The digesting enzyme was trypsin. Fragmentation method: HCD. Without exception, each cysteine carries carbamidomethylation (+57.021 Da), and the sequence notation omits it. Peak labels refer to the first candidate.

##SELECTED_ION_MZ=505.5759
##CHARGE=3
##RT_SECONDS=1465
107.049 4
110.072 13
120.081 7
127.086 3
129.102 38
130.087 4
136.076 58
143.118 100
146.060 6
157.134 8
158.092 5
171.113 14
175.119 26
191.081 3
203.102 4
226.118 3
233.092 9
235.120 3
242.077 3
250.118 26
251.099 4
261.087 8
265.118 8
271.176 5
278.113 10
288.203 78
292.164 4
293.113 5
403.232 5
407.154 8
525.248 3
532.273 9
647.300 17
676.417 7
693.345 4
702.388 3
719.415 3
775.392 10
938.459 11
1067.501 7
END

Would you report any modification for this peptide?
Negative.

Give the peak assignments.
| m/z | ion |
|---|---|
| 143.118 | a(2) |
| 288.203 | y(2) |
| 136.076 | imm Y |
| 175.119 | y(1) |
| 250.118 | int NY-CO |
| 647.300 | y(5) |
| 171.113 | b(2) |
| 938.459 | y(7) |
| 775.392 | y(6) |
| 278.113 | int NY |
| 532.273 | y(4) |
| 265.118 | int YE-CO |
| 407.154 | int NYE |
| 1067.501 | y(8) |
| 271.176 | y(2)-NH3 |
| 158.092 | y(1)-NH3 |
| 403.232 | y(3) |
| 293.113 | int YE |
| 292.164 | int YK |
| 525.248 | y(8)-H2O^2 |

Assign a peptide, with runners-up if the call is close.
GINYEYKDEDLR (confidence 99%)

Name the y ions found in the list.
y1, y2, y3, y4, y5, y6, y7 and y8.

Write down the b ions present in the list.
b2.

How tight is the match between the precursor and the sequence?
Referenced to the computed m/z of 505.5756, the error is +0.6 ppm.